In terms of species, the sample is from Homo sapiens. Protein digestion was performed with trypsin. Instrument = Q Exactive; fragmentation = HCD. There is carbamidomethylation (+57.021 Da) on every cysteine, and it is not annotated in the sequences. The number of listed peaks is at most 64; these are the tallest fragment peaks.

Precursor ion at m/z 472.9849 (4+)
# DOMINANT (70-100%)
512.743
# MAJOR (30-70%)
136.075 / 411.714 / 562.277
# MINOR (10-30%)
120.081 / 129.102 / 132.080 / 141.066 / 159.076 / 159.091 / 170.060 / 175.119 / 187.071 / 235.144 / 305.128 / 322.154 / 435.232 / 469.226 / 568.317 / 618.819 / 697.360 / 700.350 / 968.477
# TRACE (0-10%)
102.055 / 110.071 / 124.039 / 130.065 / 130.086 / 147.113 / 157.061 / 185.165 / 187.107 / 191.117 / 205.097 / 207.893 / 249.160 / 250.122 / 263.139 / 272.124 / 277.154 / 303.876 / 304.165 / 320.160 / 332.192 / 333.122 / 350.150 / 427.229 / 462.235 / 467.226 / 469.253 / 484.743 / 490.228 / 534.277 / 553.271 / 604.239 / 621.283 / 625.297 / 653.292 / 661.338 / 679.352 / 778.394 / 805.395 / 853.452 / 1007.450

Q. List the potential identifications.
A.
- GEFGVYLVSDGSSRPYR (prob. 0.99)

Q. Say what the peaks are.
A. 512.743 is y9++ | 411.714 is y7++ | 562.277 is y10++ | 136.075 is immonium Y | 120.081 is immonium F | 618.819 is y11++ | 235.144 is int VY-CO | 700.350 is y12++ | 159.076 is a2 | 187.071 is b2 | 175.119 is y1 | 469.226 is y8++ | 435.232 is y3 | 102.055 is immonium E | 205.097 is int FG | 490.228 is b5 | 805.395 is y7-NH3 | 304.165 is int FGV | 263.139 is int VY | 467.226 is int FGVY | 625.297 is a6 | 187.107 is int VS | 1007.450 is y9-NH3 | 653.292 is b6 | 553.271 is y10-H2O++ | 778.394 is y14++ | 320.160 is int GVY | 661.338 is y5-NH3 | 249.160 is int YL-CO | 277.154 is int YL | 462.235 is a5

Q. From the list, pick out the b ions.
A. b2, b5 and b6.

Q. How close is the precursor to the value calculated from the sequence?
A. The theoretical value, m/z 472.9852, yields a relative error of -0.5 ppm.

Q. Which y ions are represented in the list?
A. y1, y3, y7, y8, y9, y10, y11, y12 and y14.